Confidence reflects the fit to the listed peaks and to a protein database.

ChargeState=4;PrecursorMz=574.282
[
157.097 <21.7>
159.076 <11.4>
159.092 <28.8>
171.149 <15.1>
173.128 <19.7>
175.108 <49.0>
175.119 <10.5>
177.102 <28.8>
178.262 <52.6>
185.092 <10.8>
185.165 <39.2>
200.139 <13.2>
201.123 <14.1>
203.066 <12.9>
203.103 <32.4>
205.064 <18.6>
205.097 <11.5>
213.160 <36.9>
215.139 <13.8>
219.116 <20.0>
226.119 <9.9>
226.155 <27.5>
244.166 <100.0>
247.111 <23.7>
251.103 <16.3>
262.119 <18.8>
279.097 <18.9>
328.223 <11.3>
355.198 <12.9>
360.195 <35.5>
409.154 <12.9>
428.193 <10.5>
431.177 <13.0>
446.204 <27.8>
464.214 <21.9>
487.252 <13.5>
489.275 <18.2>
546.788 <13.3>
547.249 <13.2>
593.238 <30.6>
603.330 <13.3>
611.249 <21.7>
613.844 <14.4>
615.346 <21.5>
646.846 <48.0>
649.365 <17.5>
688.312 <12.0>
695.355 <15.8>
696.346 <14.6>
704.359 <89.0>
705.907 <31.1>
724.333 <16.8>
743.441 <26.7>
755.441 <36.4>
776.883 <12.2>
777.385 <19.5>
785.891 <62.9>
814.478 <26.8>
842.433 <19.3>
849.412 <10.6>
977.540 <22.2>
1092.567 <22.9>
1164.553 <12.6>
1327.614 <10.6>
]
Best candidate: TTGFGM(+15.99)IYDSLDYAKKNEPK
How sure: firm, 99%
PTMs: oxidation on M6; Formula: C102H156N24O34S; Calculated mass: 2293.0936 Da; Intensity explained: 68%; Protein: Small ribosomal subunit protein eS24 (RPS24, P62847); Precursor neutral mass: 2293.099 Da; Order not shown by the fragments: G3-G5, N17-E18, P19-K20
Peak labels: 159.076 int(TG) | 173.128 int(SL-CO) | 175.108 a2 | 177.102 int(GF-CO) | 185.092 b2-H2O | 200.139 int(AK) | 201.123 int(SL) | 203.066 int(DS) | 203.103 b2 | 205.064 int(GM(+15.99)) | 205.097 int(GF) | 226.155 y2-H2O | 244.166 y2 | 251.103 int(YD-CO) | 262.119 int(GFG) | 279.097 int(YD) | 355.198 y3-H2O | 409.154 int(GFGM(+15.99)) | 431.177 int(DSLD) | 446.204 b5-H2O | 464.214 b5 | 487.252 y4 | 489.275 y8²⁺ | 546.788 y9²⁺ | 547.249 b6-CH4SO | 593.238 b6-H2O | 603.330 y10²⁺ | 611.249 b6 | 615.346 y5 | 646.846 y11²⁺ | 695.355 y12-H2O²⁺ | 704.359 y12²⁺ | 724.333 b7 | 743.441 y6 | 776.883 y13-H2O²⁺ | 777.385 y13-NH3²⁺ | 785.891 y13²⁺ | 814.478 y7 | 842.433 y14²⁺ | 977.540 y8 | 1092.567 y9

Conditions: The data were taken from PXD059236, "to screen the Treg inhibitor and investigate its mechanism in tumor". The sample was prepared from Homo sapiens. Recorded for this sample: strain: HEK293T expressing RUNX1-Clu-Myc; genotype: overexpression of RUNX1-Clu-Myc; treatment: MG132 then Lanatoside C; dose: MG132 5 µM; time: MG132 1 h, then Lanatoside C 6 h. The digesting enzyme was trypsin. Instrument and fragmentation method: Orbitrap Fusion Lumos, HCD.